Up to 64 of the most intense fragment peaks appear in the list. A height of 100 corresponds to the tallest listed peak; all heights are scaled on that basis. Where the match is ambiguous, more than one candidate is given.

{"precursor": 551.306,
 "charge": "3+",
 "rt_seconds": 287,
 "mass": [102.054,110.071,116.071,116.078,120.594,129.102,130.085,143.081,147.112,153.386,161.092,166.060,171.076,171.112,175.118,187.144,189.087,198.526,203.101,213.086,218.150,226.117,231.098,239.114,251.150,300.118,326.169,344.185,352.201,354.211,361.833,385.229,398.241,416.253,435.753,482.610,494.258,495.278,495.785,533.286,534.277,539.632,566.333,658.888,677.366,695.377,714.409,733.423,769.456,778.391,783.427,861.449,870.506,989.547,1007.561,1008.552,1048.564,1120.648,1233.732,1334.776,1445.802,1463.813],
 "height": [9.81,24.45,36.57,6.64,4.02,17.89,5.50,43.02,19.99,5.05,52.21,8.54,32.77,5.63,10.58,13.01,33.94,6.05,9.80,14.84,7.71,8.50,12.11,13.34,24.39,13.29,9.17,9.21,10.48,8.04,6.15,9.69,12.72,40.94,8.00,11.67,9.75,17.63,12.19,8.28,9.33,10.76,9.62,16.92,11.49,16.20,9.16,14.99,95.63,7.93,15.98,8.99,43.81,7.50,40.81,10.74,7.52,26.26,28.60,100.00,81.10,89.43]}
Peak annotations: 147.112: y1 +K, 218.150: y2 +A, 416.253: y4 +PT, 769.456: y7 +PQK, 385.229: y7^2, 870.506: y8 +T, 435.753: y8^2, 1007.561: y9 +H, 1120.648: y10 +L, 1233.732: y11 +I, 1334.776: y12 +T, 1463.813: y13 +E, 189.087: b2 +ST, 129.102: y1-H2O, 130.085: y1-NH3, 398.241: y4-H2O, 989.547: y9-H2O, 495.278: y9-H2O^2, 658.888: y12-H2O^2, 1445.802: y13-H2O, 171.076: b2-H2O, 300.118: b3-H2O, 161.092: a2, 203.101: int(TE-CO), 213.086: int(TE-H2O), 226.117: int(PQ), 231.098: int(TE), 239.114: int(HT), 251.150: int(LH), 354.211: int(PQK), 102.054: imm. E, 110.071: imm. H
Proposed peptides:
- STETILHTPQKPTAK, very strong
PTMs: none
Intensity explained: 73%
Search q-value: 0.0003
Measured neutral mass: 1650.896 Da
Residues whose order the peaks leave open: S1-T2, P9-K11, P12-T13

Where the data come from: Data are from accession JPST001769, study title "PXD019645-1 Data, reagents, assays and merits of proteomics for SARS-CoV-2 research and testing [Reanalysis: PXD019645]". The proteins underwent trypsin digestion. The measurements were made on Orbitrap Fusion Lumos.